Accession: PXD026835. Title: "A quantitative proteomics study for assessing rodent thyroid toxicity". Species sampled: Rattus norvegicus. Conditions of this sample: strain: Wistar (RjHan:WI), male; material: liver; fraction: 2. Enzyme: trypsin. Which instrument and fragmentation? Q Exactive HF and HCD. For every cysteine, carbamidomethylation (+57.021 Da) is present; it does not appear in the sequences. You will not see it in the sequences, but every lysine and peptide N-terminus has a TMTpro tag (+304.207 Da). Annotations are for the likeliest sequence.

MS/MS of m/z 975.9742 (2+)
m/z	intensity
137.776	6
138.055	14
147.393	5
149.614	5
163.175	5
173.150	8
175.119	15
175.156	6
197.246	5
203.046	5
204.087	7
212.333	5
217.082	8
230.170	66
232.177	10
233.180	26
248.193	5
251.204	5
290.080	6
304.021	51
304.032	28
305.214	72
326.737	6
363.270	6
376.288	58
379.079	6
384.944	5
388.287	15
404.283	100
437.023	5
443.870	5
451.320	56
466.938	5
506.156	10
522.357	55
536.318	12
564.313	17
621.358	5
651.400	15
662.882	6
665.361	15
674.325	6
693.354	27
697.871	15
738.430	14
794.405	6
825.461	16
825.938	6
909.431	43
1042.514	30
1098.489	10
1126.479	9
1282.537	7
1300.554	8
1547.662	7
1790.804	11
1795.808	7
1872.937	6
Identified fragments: 217.082 int TD; 290.080 int CE; 305.214 tag ion; 376.288 a1; 404.283 b1; 451.320 y1; 506.156 int CETD; 522.357 y2; 536.318 a2; 564.313 b2; 651.400 y3; 665.361 a3; 693.354 b3; 738.430 y4; 794.405 b4; 825.461 y5; 909.431 b5; 1042.514 y7; 1098.489 a7; 1126.479 b7; 1282.537 b9-H2O; 1300.554 b9; 1547.662 y11
Rank 1: VCETDGCSSEAK, 99%
Modifications: only the fixed ones; Elemental formula: C66[13C]14H133N17[15N]4O30S2; Error: +1.0 ppm; Share of listed intensity explained: 60%; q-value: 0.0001; Precursor neutral mass: 1949.934 Da; Order taken from the database: G6-C7